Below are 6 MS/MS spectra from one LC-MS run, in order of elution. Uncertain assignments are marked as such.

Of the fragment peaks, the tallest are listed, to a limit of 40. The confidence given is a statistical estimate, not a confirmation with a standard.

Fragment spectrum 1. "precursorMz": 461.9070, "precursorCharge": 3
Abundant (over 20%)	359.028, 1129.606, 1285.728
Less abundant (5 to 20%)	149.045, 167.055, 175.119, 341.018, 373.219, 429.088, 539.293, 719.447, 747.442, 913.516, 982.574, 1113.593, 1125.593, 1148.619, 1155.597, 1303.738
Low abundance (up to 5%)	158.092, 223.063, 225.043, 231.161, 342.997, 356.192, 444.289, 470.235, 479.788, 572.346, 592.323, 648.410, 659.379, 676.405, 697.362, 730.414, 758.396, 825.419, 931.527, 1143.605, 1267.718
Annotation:
  175.119 y1
  373.219 y3
  231.161 b1^2
  676.405 b3
  747.442 b4
  158.092 y1-NH3
  356.192 y3-NH3
  539.293 y5-H3PO4
  697.362 y7-H3PO4
  825.419 y8-H3PO4
  572.346 b2-NH3
  659.379 b3-NH3
  730.414 b4-NH3
  913.516 b6-H3PO4
  648.410 a3
  719.447 a4
Match: [TMTpro]-RQSAPS[Phospho]PTR - 99%

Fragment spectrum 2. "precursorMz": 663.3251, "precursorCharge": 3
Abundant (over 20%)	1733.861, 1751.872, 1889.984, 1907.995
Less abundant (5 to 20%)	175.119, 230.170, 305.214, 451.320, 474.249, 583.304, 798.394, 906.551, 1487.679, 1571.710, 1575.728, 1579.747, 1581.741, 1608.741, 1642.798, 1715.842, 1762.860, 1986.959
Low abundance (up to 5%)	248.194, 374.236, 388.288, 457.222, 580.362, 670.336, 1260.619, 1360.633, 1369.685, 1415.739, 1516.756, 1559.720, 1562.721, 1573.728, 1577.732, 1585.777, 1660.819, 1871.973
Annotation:
  175.119 y1
  474.249 y4
  906.551 y5
  1369.685 y9
  1516.756 y10
  457.222 y4-NH3
  305.214 intact tag
Match: [TMTpro]-S[Phospho]FSC[Carbamidomethyl]SEK[TMTpro]PMAR - 85%

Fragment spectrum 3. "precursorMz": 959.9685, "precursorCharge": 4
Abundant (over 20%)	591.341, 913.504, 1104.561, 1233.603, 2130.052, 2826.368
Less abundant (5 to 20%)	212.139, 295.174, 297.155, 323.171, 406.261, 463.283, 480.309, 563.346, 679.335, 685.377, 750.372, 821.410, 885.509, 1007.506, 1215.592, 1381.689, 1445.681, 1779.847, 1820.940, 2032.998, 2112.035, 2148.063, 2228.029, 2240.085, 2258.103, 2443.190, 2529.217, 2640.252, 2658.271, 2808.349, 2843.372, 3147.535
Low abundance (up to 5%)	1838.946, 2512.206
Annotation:
  679.335 y7
  750.372 y8
  821.410 y9
  1007.506 y11
  1104.561 y12
  1233.603 y13
  1445.681 y15
  2228.029 y22
  406.261 b1
  463.283 b2
  591.341 b3
  913.504 b6
  1215.592 y13-H2O
  1779.847 y19-H3PO4
  2032.998 y21-H3PO4
  2130.052 y22-H3PO4
  2258.103 y23-H3PO4
  2443.190 y25-H3PO4
  2658.271 y27-H3PO4
  2826.368 y29-H3PO4
  563.346 a3
  885.509 a6
  297.155 internal QPA
  323.171 internal QPP
Match: [TMTpro]-TGQPPQPAQSGQQPPRPPAS[Phospho]PDEPSVAASSVGSSR - 98%

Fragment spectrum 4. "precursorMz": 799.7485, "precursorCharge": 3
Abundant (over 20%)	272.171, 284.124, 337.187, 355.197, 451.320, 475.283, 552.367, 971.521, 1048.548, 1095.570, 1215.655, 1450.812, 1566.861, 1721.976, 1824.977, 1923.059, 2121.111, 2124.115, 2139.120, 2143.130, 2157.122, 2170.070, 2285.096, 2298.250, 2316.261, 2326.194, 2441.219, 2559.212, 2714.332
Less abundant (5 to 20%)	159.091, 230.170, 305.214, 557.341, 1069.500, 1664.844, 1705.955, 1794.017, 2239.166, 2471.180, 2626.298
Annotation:
  451.320 y1
  552.367 y2
  1215.655 y9
  1824.977 y15
  1069.500 b7
  475.283 b2-H3PO4
  971.521 b7-H3PO4
  305.214 intact tag
Match: [TMTpro]-TS[Phospho]PGRADLPGSSSTFTK[TMTpro] - 85%

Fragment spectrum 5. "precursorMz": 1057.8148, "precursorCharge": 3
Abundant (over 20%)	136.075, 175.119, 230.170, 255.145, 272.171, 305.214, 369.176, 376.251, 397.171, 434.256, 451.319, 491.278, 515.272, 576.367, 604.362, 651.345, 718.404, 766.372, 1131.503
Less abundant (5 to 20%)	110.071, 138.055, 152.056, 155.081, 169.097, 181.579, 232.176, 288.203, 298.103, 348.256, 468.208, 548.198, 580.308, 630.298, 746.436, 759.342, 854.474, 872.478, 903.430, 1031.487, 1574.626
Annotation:
  175.119 y1
  272.171 y2
  515.272 y4
  630.298 y5
  759.342 y6
  1131.503 y10
  376.251 b1
  255.145 y2-NH3
  348.256 a1
  746.436 internal PSK[TMTpro]E
  136.075 imm. Y
  305.214 intact tag
Match: [TMTpro]-APSK[TMTpro]ESSEEEY[Phospho]DSGVEEDGWPR - 25%; else [TMTpro]-APSK[TMTpro]ES[Phospho]SEEEYDSGVEEDGWPR - 25%; else [TMTpro]-APS[Phospho]K[TMTpro]ESSEEEYDSGVEEDGWPR - 20%; else [TMTpro]-APSK[TMTpro]ESS[Phospho]EEEYDSGVEEDGWPR - 20%
The peaks do not settle the modification site.

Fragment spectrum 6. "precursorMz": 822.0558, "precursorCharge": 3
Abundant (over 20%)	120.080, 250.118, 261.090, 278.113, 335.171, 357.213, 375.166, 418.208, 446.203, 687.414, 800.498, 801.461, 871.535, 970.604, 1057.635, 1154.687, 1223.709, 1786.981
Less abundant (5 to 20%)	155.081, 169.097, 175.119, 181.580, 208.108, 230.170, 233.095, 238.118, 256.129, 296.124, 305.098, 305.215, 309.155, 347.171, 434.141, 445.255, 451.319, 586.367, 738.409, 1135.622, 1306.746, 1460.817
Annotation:
  175.119 y1
  586.367 y5
  687.414 y6
  800.498 y7
  871.535 y8
  970.604 y9
  1057.635 y10
  1154.687 y11
  1223.709 y12-H3PO4
  296.124 b3-H3PO4
  238.118 internal PGT-H2O
  256.129 internal PGT
Match: [Acetyl]-SS[Phospho]PPAPGTAGPTS[Phospho]PSVALTNLALR - 60%; else [Acetyl]-S[Phospho]SPPAPGTAGPTS[Phospho]PSVALTNLALR - 15%; else [Acetyl]-SSPPAPGT[Phospho]AGPTS[Phospho]PSVALTNLALR - 5%
The peaks do not settle the modification site.

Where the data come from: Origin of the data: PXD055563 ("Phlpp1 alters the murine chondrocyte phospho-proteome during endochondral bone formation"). The sample was obtained from Mus musculus. Experimental condition: material: chondrocytes; extract: phosphopeptide enriched (Fe-NTA); fraction: 12. The protease used was trypsin. Recorded on Orbitrap Fusion Lumos.